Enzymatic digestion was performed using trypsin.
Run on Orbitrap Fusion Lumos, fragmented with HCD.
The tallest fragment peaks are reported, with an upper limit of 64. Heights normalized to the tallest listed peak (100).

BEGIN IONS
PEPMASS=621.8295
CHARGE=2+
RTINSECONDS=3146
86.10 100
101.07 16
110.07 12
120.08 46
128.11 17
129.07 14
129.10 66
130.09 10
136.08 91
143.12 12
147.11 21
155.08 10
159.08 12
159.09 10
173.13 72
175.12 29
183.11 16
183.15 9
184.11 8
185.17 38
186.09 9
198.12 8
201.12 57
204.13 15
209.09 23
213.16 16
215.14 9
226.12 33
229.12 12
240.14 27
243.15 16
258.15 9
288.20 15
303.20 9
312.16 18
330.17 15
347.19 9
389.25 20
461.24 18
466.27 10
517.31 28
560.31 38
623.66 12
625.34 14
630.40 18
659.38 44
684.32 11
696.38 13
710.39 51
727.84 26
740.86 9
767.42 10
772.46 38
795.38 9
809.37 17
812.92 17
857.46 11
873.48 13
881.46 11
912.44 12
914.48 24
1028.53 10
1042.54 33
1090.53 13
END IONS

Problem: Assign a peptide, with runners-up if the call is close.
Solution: VTGAGFPFYVGK
Confidence in the match: confident, 99%

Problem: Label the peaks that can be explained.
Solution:
120.08,Imm-F
129.10,y1-18
130.09,y1-17
136.08,Imm-Y
147.11,y1
173.13,a2
183.11,b2-18
186.09,internal-GAG
201.12,b2
204.13,y2
240.14,b3-18
258.15,b3
303.20,y3
466.27,y4
710.39,y6
857.46,y7
914.48,y8
1042.54,y10
Likely interfering peptide: ISEISLQGC[Carbamidomethyl]DQLQTLR (3+), giving y1 175.12, y2 288.20, b3 330.17, y3 389.25, y4 517.31, y5 630.40, y7 873.48, y9 1090.53